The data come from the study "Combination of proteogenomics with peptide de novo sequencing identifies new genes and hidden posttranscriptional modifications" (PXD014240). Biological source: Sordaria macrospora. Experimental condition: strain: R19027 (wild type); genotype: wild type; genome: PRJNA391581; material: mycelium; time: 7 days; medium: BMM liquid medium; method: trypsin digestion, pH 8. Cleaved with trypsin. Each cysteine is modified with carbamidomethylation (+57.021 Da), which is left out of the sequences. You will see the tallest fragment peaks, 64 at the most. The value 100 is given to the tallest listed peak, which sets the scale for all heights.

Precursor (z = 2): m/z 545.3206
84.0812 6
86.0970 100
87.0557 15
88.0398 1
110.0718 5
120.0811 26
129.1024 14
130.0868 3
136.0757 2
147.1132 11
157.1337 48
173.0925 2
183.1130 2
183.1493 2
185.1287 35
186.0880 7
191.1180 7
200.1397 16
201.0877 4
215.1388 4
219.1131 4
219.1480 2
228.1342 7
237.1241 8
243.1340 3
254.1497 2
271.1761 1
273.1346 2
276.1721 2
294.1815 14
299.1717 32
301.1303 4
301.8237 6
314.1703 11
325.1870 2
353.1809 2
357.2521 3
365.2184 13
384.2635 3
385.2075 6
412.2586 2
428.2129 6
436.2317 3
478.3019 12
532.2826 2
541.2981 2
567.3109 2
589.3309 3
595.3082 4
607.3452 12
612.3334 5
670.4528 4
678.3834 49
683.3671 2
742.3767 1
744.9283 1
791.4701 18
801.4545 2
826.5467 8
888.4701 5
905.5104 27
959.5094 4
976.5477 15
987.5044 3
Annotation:
- imm(L/I), 86.0970
- y6, 678.3834
- a2, 157.1337
- b2, 185.1287
- b3, 299.1717
- y8, 905.5104
- imm(F), 120.0811
- y7, 791.4701
- int. NL-28, 200.1397
- imm(N), 87.0557
- y9, 976.5477
- y1-18, 129.1024
- y2, 294.1815
- y3, 365.2184
- y4, 478.3019
- y5, 607.3452
- y1, 147.1132
- int. LAE, 314.1703
- int. NL, 228.1342
- int. AN, 186.0880
- int. AF-28, 191.1180
- int. NLAE, 428.2129
- imm(K-17), 84.0812
- int. AELA, 385.2075
- b6, 612.3334
- int. AF, 219.1131
- b6-17, 595.3082
- int. EL-28, 215.1388
- int. AE, 201.0877
- y1-17, 130.0868
- int. EL, 243.1340
- a4, 384.2635
- y5-18, 589.3309
- int. AE-28, 173.0925
- y2-18, 276.1721
- b4, 412.2586
- a3, 271.1761
Sequence: LANLAELAFK
Confidence: 99%
Modified residues: none
Elemental formula: C51H84N12O14
Source protein: protein disulfide-isomerase (SMACR_01494, A0A8S8ZG83)
Peptide ends: one end was not made by the enzyme
Residues whose order the peaks leave open: none